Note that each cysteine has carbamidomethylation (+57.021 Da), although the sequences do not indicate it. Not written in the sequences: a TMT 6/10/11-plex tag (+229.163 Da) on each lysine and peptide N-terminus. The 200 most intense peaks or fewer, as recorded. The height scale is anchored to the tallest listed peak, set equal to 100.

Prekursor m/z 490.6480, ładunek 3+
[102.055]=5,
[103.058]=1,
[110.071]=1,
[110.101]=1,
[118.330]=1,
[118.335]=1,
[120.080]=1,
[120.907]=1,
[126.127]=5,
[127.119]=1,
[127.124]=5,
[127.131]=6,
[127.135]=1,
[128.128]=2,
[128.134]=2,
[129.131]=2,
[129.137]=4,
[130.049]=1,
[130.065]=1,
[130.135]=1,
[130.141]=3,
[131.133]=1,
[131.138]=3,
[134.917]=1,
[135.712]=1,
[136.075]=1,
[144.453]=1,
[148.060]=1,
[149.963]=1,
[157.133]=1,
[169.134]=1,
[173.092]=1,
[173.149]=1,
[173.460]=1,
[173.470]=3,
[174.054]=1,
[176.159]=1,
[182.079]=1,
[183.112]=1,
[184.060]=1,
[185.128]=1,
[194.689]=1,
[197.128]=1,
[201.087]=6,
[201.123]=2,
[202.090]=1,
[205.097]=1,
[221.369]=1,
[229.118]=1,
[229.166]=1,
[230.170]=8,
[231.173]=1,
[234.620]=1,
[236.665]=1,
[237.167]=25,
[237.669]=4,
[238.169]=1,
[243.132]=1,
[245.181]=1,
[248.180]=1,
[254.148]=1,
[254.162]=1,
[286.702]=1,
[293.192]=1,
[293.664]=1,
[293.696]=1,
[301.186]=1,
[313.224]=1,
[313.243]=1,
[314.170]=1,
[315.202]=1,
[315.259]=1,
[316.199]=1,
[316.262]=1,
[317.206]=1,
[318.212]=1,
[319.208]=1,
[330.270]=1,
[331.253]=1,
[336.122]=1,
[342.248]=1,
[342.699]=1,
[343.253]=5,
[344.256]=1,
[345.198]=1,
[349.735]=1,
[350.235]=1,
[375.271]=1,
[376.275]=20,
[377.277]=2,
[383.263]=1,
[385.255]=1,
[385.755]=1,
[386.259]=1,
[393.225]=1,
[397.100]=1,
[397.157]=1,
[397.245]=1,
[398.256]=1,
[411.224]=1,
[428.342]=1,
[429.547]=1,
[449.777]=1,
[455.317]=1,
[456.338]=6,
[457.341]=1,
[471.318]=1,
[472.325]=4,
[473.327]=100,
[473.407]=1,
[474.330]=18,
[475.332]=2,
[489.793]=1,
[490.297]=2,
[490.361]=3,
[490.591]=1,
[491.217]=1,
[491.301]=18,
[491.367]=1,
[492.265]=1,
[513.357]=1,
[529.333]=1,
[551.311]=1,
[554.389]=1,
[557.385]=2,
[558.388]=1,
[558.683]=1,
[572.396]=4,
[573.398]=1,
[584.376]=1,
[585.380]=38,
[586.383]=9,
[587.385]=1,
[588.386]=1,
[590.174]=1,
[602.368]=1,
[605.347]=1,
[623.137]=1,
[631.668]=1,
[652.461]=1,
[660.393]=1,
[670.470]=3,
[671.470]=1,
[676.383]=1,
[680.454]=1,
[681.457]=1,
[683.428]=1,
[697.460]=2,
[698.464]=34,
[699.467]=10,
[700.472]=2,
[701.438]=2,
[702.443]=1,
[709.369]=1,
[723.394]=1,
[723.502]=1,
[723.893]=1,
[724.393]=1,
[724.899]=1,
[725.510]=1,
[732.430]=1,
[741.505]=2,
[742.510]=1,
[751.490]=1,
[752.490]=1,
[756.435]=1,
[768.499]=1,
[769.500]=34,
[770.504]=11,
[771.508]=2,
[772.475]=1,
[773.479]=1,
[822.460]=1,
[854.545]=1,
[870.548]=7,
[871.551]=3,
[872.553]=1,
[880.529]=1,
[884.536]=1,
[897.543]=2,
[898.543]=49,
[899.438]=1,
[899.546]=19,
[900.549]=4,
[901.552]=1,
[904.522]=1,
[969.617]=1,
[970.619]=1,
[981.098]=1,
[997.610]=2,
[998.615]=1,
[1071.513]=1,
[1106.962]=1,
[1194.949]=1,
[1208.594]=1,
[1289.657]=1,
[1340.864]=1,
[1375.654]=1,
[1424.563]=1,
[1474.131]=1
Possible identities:
- LLEIAQ[Deamidated]VPK: 99%
PTMs: deamidation on Q6 | Theoretical neutral mass: 1468.9271 Da | Precursor mass error: -3.3 ppm | Explained intensity: 87% | Protein match: UTP--glucose-1-phosphate uridylyltransferase (CTHT_0053750, G0SBJ0) | Protein's organism: Chaetomium thermophilum | Observed mass: 1468.922 Da | Stretches of unproven order: none
Marked peaks: y1 (376.275), y2 (473.327), y2²⁺ (237.167), y3 (572.396), y3²⁺ (286.702), y4 (701.438), y5 (772.475), b1 (343.253), b2 (456.338), b3 (585.380), b4 (698.464), b5 (769.500), b6 (898.543), b7 (997.610), y2-H2O (455.317), y4-H2O (683.428), b4-H2O (680.454), b5-H2O (751.490), b6-H2O (880.529), a1 (315.259), a2 (428.342), a3 (557.385), a4 (670.470), a5 (741.505), a6 (870.548), a7 (969.617), int. IA-CO (157.133), int. VP-CO (169.134), int. AQ[Deamidated]-CO (173.092), int. IA (185.128), int. VP (197.128), int. AQ[Deamidated] (201.087), int. Q[Deamidated]V-CO (201.123), int. Q[Deamidated]V (229.118), int. LE (243.132), int. EIA (314.170), Imm-E (102.055), intact tag (230.170), reporter (126.127), reporter (127.119), reporter (127.124), reporter (127.131), reporter (127.135), reporter (128.128), reporter (128.134), reporter (129.131), reporter (129.137), reporter (130.135), reporter (130.141), reporter (131.133), reporter (131.138), Imm-E M+1 (103.058), int. AQ[Deamidated] M+1 (202.090), intact tag M+1 (231.173), y2²⁺ M+1 (237.669), y2²⁺ M+2 (238.169), a1 M+1 (316.262), b1 M+1 (344.256), y1 M+1 (377.277), b2 M+1 (457.341), y2 M+1 (474.330), y2 M+2 (475.332), a3 M+1 (558.388), y3 M+1 (573.398), b3 M+1 (586.383), b3 M+2 (587.385), b3 M+3 (588.386), a4 M+1 (671.470), b4-H2O M+1 (681.457), b4 M+1 (699.467), b4 M+2 (700.472), y4 M+1 (702.443), a5 M+1 (742.510), b5-H2O M+1 (752.490), b5 M+1 (770.504), b5 M+2 (771.508), y5 M+1 (773.479), a6 M+1 (871.551), a6 M+2 (872.553), b6 M+1 (899.546), b6 M+2 (900.549), b6 M+3 (901.552), a7 M+1 (970.619), b7 M+1 (998.615)

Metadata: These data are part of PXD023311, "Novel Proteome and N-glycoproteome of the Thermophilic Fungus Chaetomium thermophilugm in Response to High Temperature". The sample was sourced from Thermochaetoides thermophila. Experimental condition: strain: CGMCC 3.17990; material: mycelium; medium: CCM medium; time: 3 days growth; temperature: 30, 50 and 55 °C mixed in one TMT set; fraction: 5. Digestion of the proteins employed trypsin. Acquisition: HCD on Q Exactive Plus.